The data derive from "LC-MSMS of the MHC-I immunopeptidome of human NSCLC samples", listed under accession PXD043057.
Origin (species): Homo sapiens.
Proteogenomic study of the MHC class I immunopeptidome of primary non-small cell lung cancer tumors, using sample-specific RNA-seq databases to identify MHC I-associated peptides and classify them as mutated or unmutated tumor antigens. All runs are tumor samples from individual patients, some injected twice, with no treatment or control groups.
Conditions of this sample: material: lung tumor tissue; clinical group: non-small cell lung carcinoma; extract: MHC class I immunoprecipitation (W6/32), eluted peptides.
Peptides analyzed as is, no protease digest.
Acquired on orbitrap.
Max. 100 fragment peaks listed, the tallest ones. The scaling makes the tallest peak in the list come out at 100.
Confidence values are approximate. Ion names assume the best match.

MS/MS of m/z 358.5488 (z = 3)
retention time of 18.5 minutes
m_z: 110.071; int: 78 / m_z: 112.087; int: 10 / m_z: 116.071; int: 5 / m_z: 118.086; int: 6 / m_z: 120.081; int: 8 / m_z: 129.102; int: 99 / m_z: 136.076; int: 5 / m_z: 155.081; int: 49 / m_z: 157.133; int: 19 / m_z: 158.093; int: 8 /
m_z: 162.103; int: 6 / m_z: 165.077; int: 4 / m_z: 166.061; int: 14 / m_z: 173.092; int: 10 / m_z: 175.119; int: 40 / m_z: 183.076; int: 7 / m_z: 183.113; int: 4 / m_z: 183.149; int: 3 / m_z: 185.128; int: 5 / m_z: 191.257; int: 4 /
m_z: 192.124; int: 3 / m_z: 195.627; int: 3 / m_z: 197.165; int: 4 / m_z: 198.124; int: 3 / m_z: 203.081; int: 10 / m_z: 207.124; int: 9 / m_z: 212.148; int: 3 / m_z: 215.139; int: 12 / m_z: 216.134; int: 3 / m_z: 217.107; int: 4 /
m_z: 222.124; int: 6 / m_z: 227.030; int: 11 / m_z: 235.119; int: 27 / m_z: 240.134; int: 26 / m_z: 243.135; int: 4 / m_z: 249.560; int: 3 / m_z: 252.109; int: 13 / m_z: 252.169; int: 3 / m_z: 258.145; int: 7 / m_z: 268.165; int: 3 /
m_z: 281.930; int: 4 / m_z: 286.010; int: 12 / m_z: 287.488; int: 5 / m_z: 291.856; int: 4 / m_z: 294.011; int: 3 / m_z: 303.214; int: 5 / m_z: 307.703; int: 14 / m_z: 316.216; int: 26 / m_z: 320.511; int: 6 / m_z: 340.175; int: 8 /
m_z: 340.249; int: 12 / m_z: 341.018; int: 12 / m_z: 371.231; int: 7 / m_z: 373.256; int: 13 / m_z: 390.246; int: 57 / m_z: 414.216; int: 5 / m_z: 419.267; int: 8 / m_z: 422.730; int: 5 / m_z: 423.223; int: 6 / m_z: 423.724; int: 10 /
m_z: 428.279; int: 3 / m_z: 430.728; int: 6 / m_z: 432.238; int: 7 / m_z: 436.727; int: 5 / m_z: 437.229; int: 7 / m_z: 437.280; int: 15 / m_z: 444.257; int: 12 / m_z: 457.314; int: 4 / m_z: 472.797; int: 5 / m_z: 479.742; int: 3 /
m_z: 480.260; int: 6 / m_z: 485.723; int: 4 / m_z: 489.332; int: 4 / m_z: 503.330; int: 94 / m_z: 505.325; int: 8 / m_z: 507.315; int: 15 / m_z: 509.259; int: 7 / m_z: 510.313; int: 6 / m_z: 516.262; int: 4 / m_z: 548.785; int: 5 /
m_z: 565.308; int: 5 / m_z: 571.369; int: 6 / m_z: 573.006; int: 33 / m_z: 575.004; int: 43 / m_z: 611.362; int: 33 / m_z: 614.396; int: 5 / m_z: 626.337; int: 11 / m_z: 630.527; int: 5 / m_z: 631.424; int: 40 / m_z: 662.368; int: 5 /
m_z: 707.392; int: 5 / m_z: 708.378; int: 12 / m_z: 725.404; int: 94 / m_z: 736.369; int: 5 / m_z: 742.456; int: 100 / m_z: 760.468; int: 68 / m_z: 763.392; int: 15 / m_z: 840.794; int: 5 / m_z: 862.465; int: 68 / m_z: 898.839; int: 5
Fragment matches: y_1+ at 175.119; y_2+ at 303.214; y_3+ at 390.246; y_3++ at 195.627; y_4+ at 503.330; y_4++ at 252.169; y_5+ at 631.424; y_5++ at 316.216; y_6+ at 760.468; y_7++ at 437.280; y_7+++ at 291.856; y_8++ at 472.797; y_1-NH3+ at 158.093; y_5-NH3+ at 614.396; y_5-NH3++ at 307.703; y_6-H2O+ at 742.456; b_2-H2O+ at 183.076; a_2+ at 173.092; internal-IEK at 371.231; internal-KLSK at 457.314; R-NH3 immonium at 112.087
Match: EAIEKLSKR
ID confidence: 99%
Molecular formula: C46H84N14O15
Calculated monoisotopic mass: 1072.6241 Da
Error: +0.5 ppm
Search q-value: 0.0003
Measured neutral mass: 1072.625 Da
Another precursor seems to contribute: LPHNTHRVV (3+), giving y_1+ at 118.086; y_3+ at 373.256; y_4+ at 510.313; y_5+ at 611.362; y_6+ at 725.404; y_7+ at 862.465